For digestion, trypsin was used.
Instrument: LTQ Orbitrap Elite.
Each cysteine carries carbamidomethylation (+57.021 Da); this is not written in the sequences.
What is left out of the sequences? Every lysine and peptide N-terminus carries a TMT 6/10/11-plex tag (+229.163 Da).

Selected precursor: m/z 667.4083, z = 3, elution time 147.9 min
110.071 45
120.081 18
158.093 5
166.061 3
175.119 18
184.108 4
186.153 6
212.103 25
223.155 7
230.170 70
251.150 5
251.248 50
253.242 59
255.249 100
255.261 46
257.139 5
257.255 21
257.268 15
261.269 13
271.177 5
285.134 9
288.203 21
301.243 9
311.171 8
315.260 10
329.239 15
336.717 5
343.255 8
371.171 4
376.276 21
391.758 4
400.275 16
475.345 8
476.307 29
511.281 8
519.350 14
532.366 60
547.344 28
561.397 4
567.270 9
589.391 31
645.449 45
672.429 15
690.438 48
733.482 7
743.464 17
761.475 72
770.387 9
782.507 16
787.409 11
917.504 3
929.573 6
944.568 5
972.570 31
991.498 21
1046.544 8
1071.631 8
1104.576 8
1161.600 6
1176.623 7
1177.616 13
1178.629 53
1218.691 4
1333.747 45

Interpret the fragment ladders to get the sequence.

Precursor record: m/z 667.4083 | charge 3+ | neutral mass 1999.203 Da.

y series, C-terminal residue first, counted from water plus a proton (19.018):
y1 376.276: +357.258 = K(+229.16)
y2 475.345: +99.069 = V
y3 532.366: +57.021 = G
y4 645.449: +113.083 = L/I
y5 782.507: +137.058 = H
y6 929.573: +147.066 = F
Last y -> MH+ (whole peptide): 1070.64 = residues not identified by this step

b series, N-terminal end first, starting from the mass of a proton (1.007):
b1 329.239: +328.232 = V with the terminal +229.16
b2 476.307: +147.068 = F
b3 589.391: +113.084 = L/I
b4 690.438: +101.047 = T
b5 761.475: +71.037 = A
b7 972.570: +211.095 = a gap, perhaps N + P
b8 1071.631: +99.061 = V

Reading, N- to C-terminus: VFLTA[gap 211.095]VFHLGVK (unresolved stretches are given as masses). Leu and Ile weigh the same, so both are written L.

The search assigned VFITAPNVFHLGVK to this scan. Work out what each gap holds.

PN weighs 211.096, for the gap of 211.095.
Whole peptide: calculated 1999.202 Da, measured 1999.203.

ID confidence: 99%
Annotated peaks: y1 at 376.276 | y2 at 475.345 | y3 at 532.366 | y4 at 645.449 | y5 at 782.507 | y5(2+) at 391.758 | y6 at 929.573 | b1 at 329.239 | b2 at 476.307 | b3 at 589.391 | b4 at 690.438 | b5 at 761.475 | b7 at 972.570 | b8 at 1071.631 | b4-H2O at 672.429 | b5-H2O at 743.464 | a1 at 301.243 | a3 at 561.397 | a5 at 733.482 | internal PNV at 311.171 | imm(H) at 110.071 | imm(F) at 120.081 | whole tag at 230.170